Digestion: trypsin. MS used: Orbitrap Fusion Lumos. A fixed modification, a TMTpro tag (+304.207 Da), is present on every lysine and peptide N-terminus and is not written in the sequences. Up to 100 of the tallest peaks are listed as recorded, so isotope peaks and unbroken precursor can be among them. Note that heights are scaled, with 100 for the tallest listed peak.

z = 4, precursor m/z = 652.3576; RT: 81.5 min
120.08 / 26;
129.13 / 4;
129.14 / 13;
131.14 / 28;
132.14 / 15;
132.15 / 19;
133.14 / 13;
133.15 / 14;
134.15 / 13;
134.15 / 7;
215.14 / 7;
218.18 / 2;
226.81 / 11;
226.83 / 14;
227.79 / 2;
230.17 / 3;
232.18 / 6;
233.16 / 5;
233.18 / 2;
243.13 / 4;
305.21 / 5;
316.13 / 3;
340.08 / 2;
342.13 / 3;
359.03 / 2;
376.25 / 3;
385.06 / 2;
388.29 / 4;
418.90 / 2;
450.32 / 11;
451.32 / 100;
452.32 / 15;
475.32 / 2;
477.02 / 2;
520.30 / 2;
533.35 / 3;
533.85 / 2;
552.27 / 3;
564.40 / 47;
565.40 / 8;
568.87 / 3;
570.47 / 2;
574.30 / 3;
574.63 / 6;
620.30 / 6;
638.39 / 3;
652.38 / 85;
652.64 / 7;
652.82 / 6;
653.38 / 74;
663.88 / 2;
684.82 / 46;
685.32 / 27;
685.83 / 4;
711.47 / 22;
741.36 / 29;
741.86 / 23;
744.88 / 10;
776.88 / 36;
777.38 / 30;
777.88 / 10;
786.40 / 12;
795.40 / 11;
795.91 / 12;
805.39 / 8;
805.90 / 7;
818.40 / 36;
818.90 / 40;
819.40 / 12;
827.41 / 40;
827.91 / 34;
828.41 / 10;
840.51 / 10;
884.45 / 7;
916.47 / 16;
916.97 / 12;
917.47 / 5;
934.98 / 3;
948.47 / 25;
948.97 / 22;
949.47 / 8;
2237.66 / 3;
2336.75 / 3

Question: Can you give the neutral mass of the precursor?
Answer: 2605.401 Da, obtained as 4 × (m/z − 1.00728).

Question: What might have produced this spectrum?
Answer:
  ASTM[Oxidation]GDREAELATLEFLK, 99%

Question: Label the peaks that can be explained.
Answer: 120.08 (immonium F) | 129.13 (reporter ion) | 129.14 (reporter ion) | 131.14 (reporter ion) | 132.14 (reporter ion) | 132.15 (reporter ion) | 133.14 (reporter ion) | 133.15 (reporter ion) | 134.15 (reporter ion) | 134.15 (reporter ion) | 215.14 (internal TL) | 243.13 (internal EL) | 305.21 (tag ion) | 376.25 (b1) | 451.32 (y1) | 452.32 (y1+i) | 564.40 (y2) | 565.40 (y2+i) | 620.30 (b9(2+)) | 684.82 (b10(2+)) | 685.32 (b10(2+)+i) | 685.83 (b10(2+)+2i) | 711.47 (y3) | 741.36 (b11(2+)) | 741.86 (b11(2+)+i) | 776.88 (b12(2+)) | 777.38 (b12(2+)+i) | 777.88 (b12(2+)+2i) | 818.40 (b13-18(2+)) | 818.90 (b13-18(2+)+i) | 819.40 (b13-18(2+)+2i) | 827.41 (b13(2+)) | 827.91 (b13(2+)+i) | 828.41 (b13(2+)+2i) | 840.51 (y4) | 948.47 (b15(2+)) | 948.97 (b15(2+)+i) | 949.47 (b15(2+)+2i)

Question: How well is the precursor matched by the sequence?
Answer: Against the calculated m/z of 652.3552, the error is +3.6 ppm.

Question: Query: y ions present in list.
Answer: y1, y2, y3 and y4.

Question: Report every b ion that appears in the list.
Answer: b1, b9, b10, b11, b12, b13 and b15.

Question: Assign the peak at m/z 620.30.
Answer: m/z: 620.30 | Ion: b9(2+) | Description: the first 9 residues (ASTMGDREA), charge 2+